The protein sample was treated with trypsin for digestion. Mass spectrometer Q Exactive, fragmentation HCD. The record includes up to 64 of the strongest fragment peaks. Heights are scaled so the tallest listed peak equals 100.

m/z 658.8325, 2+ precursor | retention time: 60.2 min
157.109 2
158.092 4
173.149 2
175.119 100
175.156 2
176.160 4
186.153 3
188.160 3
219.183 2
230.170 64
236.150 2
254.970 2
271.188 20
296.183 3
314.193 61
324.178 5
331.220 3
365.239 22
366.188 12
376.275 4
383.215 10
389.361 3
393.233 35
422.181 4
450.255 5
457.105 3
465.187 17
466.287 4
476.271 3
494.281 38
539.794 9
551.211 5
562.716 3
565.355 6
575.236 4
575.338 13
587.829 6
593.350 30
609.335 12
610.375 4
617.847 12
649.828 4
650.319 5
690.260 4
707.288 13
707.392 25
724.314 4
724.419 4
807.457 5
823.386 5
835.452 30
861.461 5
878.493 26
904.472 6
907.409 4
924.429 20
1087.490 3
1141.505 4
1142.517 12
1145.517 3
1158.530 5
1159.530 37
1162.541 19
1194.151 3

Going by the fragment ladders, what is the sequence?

The neutral mass calculated from the precursor m/z 658.8325 and charge 2+ is 1315.650 Da.

We read the y series from the C-terminus, starting from water plus a proton (19.018):
y1 175.119: +156.101 = R
y2 331.220: +156.101 = R
y? 724.314: +393.094 = a gap, not read here
y? 823.386: +99.072 = V
y? 924.429: +101.043 = T
Delta (MH+ - last y): 392.23 = Y with the terminal +229.16

We read the b series from the N-terminus, starting from a proton (1.007):
b1 393.233: +392.226 = Y with the terminal +229.16
b2 494.281: +101.048 = T
b3 593.350: +99.069 = V
b4 707.392: +114.042 = N
b5 835.452: +128.060 = Q
The gap from the last b ion to the whole peptide (MH+, less water) is 463.20, which corresponds to a gap, not read here

Between the cleavages of b 835.452 and y 331.220, by the precursor mass: 150.99 = C(+47.98)

With a calculated mass of 1315.651 Da, [TMT6plex]-YTVNQC[Trioxidation]RR is the matched peptide.

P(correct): 0.90
Peak assignments:
y1-H2O 157.109
y1-NH3 158.092
y1 175.119
cleaved tag 230.170
y2-NH3 314.193
y2 331.220
a1 365.239
b1 393.233
y3-NH3 465.187
a2 466.287
b2-H2O 476.271
b2 494.281
a3 565.355
b3-H2O 575.338
b3 593.350
p-H2O++ 649.828
p-NH3++ 650.319
y5-NH3 707.288
b4 707.392
y5 724.314
a5 807.457
y6 823.386
b5 835.452
y7-NH3 907.409
y7 924.429